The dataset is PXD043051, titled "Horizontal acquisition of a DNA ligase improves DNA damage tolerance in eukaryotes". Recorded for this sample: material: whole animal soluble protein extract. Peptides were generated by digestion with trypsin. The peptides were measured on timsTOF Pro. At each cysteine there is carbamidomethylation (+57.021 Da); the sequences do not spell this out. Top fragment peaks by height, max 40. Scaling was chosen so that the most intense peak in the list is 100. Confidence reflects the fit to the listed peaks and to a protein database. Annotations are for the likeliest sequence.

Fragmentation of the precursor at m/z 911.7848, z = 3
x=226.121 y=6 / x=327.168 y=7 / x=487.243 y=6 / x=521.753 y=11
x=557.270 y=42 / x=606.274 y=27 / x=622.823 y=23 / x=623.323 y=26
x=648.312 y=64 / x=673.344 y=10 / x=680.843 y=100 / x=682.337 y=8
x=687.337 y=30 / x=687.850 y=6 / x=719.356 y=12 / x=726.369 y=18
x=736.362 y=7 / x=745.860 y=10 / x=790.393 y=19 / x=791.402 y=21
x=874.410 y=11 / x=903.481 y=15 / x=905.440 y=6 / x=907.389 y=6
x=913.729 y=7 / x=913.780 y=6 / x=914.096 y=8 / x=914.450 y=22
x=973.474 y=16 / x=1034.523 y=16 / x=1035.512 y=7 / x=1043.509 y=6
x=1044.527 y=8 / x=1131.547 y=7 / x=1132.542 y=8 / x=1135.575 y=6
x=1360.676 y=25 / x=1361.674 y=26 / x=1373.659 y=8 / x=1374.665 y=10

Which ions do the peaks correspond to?
y5 at 606.274; y6 +I at 719.356; y7 +A at 790.393; y8 +I at 903.481; y9 +M at 1034.523; y10 +T at 1135.575; y12 +PQ at 1360.676; y12^2 at 680.843; y19^2 at 1043.509; b5 at 648.312; b7 +PE at 874.410; b8 +V at 973.474; b8^2 at 487.243; b10 +SA at 1131.547; b11^2 +L at 622.823; b12 +E at 1373.659; b12^2 at 687.337; y11-18^2 at 623.323; y13-18^2 at 736.362; b9-18^2 at 521.753; b10-18^2 at 557.270; int. PQ at 226.121; int. PQT at 327.168; b10 isotope at 1132.542; y12 isotope at 1361.674; b12 isotope at 1374.665

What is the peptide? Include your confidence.
RDNYVPEVSALEPQTMIAIDQDTK
Est. probability: 99%
Other candidates: n/a

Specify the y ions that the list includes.
y5, y6, y7, y8, y9, y10, y12 and y19.

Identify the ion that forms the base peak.
The ion y12^2 gives the peak at m/z 680.843; it corresponds to the last 12 residues (PQTMIAIDQDTK), charge 2+.

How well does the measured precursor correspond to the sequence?
The error is -0.1 ppm, given a calculated m/z of 911.7848.